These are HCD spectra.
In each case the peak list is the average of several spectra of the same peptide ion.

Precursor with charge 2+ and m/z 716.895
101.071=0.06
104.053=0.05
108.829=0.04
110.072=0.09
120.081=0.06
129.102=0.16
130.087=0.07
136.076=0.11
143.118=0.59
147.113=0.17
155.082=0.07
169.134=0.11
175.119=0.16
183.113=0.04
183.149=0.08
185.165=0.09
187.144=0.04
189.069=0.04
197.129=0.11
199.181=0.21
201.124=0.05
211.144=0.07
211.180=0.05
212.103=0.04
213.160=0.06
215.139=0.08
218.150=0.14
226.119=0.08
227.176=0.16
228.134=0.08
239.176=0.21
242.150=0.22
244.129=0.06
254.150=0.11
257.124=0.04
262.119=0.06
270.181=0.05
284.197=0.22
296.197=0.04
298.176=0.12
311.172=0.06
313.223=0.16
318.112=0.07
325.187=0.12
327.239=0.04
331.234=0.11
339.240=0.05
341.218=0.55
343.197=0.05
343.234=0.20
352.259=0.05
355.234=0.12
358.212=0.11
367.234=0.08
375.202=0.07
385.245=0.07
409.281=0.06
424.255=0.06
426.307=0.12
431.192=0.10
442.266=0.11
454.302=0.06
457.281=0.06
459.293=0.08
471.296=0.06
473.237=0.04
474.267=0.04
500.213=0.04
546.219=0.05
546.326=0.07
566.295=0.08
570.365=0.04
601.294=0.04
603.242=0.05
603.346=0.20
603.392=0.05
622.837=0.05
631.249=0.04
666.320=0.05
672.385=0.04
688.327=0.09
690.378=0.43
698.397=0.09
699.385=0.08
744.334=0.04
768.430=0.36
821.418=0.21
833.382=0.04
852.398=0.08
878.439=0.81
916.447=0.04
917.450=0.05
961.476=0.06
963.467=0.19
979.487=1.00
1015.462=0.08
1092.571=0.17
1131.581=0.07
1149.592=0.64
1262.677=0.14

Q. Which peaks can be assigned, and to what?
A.
- y1+, 147.11
- y2+, 218.15
- y3+, 331.23
- y4+, 459.29
- y5+, 546.33
- y6+, 603.35
- y7+, 690.38
- y8+, 821.42
- y9+, 878.44
- y10+, 979.49
- y11+, 1092.57
- y12+, 1149.59
- y13+, 1262.68
- b3+, 284.20
- b4+, 341.22
- b5+, 454.30
- y1-H2O+, 129.10
- y1-NH3+, 130.09
- y2-NH3+, 201.12
- y3-H2O+, 313.22
- y4-NH3+, 442.27
- y10-H2O+, 961.48
- y12-H2O+, 1131.58
- y12-H2O++, 566.30
- y13-H2O++, 622.84
- a2+, 143.12
- a5+, 426.31
- internal VI-CO, 185.17
- internal LT-CO, 187.14
- internal GM, 189.07
- internal LT-H2O, 197.13
- internal VI, 213.16
- internal LT, 215.14
- internal QL, 242.15
- internal VIG, 270.18
- internal IGLT, 385.25
- Imm-Q, 101.07
- Imm-M, 104.05

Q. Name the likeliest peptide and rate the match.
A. AVIGLTGMSGSQLAK
Probability correct: 0.99

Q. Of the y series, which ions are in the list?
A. y1, y2, y3, y4, y5, y6, y7, y8, y9, y10, y11, y12 and y13.